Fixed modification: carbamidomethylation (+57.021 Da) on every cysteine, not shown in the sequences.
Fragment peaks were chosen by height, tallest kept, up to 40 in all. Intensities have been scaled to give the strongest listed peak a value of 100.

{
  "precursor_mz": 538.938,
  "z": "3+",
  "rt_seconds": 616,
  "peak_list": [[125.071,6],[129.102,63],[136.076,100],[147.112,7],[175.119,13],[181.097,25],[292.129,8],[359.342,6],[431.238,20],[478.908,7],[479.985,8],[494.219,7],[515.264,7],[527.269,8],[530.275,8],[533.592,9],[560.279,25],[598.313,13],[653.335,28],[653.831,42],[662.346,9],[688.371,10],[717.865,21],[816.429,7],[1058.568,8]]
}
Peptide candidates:
#1 YQQHLEQKEQQR (confidence 0.99)
Elemental formula: C68H107N23O23
Bonds covered: 8 of 11
Measured neutral mass: 1613.792 Da
Stretches of unproven order: Y1-Q2, L5-E6
Marked peaks:
- 136.076: imm Y
- 653.831: y10-NH3(2+)
- 653.335: y10-H2O(2+)
- 560.279: y4
- 717.865: y11-NH3(2+)
- 431.238: y3
- 175.119: y1
- 598.313: y9(2+)
- 688.371: y5
- 662.346: y10(2+)
- 1058.568: y8
- 292.129: b2
- 816.429: y6

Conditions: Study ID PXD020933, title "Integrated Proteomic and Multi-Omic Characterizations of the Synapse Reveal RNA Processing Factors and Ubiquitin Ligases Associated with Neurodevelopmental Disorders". Organisms in this study: Homo sapiens and Mus musculus. Recorded for this sample: strain: hiPSC-derived induced neurons; material: induced neurons; time: 3 weeks; extract: postsynaptic density fraction. The enzyme used for digestion was trypsin. Acquired on Q Exactive with HCD.